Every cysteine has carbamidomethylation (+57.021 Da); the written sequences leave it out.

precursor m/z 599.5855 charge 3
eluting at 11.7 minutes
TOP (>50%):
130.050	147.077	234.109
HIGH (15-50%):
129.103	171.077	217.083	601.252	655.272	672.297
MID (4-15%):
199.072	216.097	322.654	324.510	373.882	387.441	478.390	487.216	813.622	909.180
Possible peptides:
  DNKENASTDDKESESQ, 0.90
Formula: C68H109N21O36 | Calculated monoisotopic mass: 1795.7344 Da | Precursor error: +0.1 ppm | Protein match: Zinc finger CCHC domain-containing protein 8 homolog (LOC113491755, A0A7E5V8V2) | Location: 598-613 | Taxon: Trichoplusia ni
Labelled peaks:
147.077: y1 +Q
234.109: y2 +S
487.216: b4
672.297: b6 +NA
130.050: y1-NH3
216.097: y2-H2O
217.083: y2-NH3
171.077: b3-NH3^2
655.272: b6-NH3

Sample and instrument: The sample was prepared from Trichoplusia ni. Sample details: strain: High Five cells; material: purified recombinant human UBR4/KCMF1/CALM1 complex with copurified insect proteins; extract: HisTrap affinity and size-exclusion purification. Digestion: Asp-N. Mass spectrometer: Orbitrap Exploris 480. Fragmentation method: HCD.